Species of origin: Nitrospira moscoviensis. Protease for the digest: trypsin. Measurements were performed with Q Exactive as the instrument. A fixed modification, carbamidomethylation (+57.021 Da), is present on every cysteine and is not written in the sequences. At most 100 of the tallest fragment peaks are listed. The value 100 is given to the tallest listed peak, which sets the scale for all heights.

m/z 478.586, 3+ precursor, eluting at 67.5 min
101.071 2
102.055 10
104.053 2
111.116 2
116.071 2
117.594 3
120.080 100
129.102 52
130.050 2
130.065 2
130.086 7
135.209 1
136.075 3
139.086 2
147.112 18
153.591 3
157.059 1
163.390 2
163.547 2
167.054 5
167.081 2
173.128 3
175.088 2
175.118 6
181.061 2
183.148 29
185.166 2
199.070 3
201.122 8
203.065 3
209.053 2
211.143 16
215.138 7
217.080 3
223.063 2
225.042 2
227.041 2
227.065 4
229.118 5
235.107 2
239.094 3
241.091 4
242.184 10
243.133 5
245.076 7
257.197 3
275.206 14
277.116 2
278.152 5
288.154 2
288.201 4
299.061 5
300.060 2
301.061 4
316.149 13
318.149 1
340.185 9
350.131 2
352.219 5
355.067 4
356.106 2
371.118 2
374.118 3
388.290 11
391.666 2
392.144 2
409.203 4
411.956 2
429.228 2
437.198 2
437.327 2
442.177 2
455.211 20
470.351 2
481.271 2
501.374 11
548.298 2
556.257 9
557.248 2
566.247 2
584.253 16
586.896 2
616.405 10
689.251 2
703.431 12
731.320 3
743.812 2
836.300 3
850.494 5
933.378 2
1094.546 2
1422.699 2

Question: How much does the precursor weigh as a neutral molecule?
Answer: That works out to 1432.736 Da: (m/z − 1.00728) × 3.

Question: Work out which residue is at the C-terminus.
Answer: Lysine [K].

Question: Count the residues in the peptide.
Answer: Length: 12 residues.

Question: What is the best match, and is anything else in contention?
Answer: PLEDEFSDILKK
Confidence: confident, 99%

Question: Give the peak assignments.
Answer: 102.055 -> imm(E) | 120.080 -> imm(F) | 129.102 -> y1-18 | 130.086 -> y1-17 | 147.112 -> y1 | 183.148 -> a2 | 201.122 -> int(DI-28) | 203.065 -> int(SD) | 211.143 -> b2 | 215.138 -> int(LE-28) | 217.080 -> int(ED-28) | 227.065 -> int(ED-18) | 229.118 -> int(DI) | 235.107 -> int(FS) | 242.184 -> int(LK) | 243.133 -> int(LE) | 245.076 -> int(ED) | 257.197 -> y2-18 | 275.206 -> y2 | 277.116 -> int(EF) | 316.149 -> int(SDI) | 340.185 -> b3 | 350.131 -> int(FSD) | 352.219 -> y6^2 | 356.106 -> int(EDE-18) | 374.118 -> int(EDE) | 388.290 -> y3 | 392.144 -> int(DEF) | 437.198 -> b4-18 | 455.211 -> b4 | 481.271 -> y8-18^2 | 501.374 -> y4 | 556.257 -> a5 | 566.247 -> b5-18 | 584.253 -> b5 | 616.405 -> y5 | 703.431 -> y6 | 731.320 -> b6 | 850.494 -> y7 | 933.378 -> b8

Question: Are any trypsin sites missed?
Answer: 1, C-terminal to K11.

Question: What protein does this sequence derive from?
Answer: Putative Hydrolase with N-terminal DNA-binding domain (NITMOv2_4601, A0A0K2GJ50), residues 2 to 13.